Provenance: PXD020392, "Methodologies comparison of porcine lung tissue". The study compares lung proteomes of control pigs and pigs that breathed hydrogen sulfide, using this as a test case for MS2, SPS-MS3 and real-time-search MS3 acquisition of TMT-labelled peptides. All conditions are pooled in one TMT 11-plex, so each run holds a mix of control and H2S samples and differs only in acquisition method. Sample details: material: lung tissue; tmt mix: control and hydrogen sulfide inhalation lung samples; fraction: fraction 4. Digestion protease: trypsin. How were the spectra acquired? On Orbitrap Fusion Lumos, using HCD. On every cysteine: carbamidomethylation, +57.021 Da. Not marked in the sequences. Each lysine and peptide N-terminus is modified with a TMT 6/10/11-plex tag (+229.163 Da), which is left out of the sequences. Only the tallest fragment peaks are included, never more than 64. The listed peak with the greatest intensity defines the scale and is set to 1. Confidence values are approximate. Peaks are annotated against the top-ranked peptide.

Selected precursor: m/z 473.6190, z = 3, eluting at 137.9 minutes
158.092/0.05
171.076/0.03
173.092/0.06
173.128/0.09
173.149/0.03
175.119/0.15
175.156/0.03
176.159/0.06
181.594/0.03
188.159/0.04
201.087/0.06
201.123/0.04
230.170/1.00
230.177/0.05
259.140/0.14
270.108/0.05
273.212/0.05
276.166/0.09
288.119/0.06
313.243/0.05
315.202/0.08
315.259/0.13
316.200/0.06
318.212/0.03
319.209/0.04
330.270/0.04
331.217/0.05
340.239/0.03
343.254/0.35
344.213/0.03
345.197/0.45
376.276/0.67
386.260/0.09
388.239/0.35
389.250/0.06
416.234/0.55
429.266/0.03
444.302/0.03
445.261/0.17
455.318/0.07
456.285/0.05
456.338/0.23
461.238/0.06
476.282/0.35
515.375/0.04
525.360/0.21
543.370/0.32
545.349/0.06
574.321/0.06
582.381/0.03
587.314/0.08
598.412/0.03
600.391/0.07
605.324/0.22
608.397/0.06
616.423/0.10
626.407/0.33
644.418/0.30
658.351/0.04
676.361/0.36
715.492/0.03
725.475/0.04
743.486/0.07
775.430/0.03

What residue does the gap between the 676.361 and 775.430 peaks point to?
The residue matching the gap of 99.069 is valine (V), residue mass 99.068.

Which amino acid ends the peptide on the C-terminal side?
Arginine [R].

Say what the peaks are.
y1 +R (175.119), y2 +T (276.166), y3 +I (389.250), y4 +S (476.282), y5 +E (605.324), y6 +A (676.361), y7 +V (775.430), b1 +I (343.254), b2 +L (456.338), b3 +S (543.370), b4 +T (644.418), b5 +V (743.486), y1-NH3 (158.092), y2-NH3 (259.140), y5-H2O (587.314), y6-H2O (658.351), b3-H2O (525.360), b4-H2O (626.407), b5-H2O (725.475), a1 (315.259), a3 (515.375), a4 (616.423), a5 (715.492), AE-CO internal (173.092), LS-CO internal (173.128), AE internal (201.087), LS internal (201.123), AES-H2O internal (270.108), AES internal (288.119), whole tag (230.170)

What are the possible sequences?
ILSTVAESITR, probability 99%

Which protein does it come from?
Ectonucleoside triphosphate diphosphohydrolase 1 (ENTPD1, Q9MYU4), residues 148 to 158; number of other genes with the same peptide: 7.